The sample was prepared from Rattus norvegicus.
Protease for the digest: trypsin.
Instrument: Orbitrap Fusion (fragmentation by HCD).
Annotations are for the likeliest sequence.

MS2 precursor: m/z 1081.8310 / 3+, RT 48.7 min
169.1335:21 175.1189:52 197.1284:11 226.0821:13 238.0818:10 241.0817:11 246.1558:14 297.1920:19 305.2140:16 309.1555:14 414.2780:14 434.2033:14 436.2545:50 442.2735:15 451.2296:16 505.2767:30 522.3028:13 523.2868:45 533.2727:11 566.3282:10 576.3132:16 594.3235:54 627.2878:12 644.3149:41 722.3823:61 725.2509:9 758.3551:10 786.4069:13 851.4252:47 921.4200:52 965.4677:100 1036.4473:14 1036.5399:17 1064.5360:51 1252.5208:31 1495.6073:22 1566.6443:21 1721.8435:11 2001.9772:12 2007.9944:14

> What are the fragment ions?
175.1189 y1 +R, 644.3149 y5, 758.3551 y6 +N, 921.4200 y7 +Y, 1036.4473 y8 +D, 1252.5208 y10 +SE, 1495.6073 y13 +GAD, 1566.6443 y14 +A, 436.2545 b1 +(+304.21)-M, 523.2868 b2 +S, 594.3235 b3 +A, 722.3823 b4 +Q, 851.4252 b5 +E, 965.4677 b6 +N, 1064.5360 b7 +V, 627.2878 y5-NH3, 505.2767 b2-H2O, 576.3132 b3-H2O, 566.3282 a3, 1036.5399 a7, 169.1335 internal-VP-CO, 197.1284 internal-VP, 305.2140 whole tag

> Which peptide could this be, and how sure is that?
{"(+304.21)-MSAQENVPVM(+15.99)NGVAGADSEDYNPWADR": "firm"}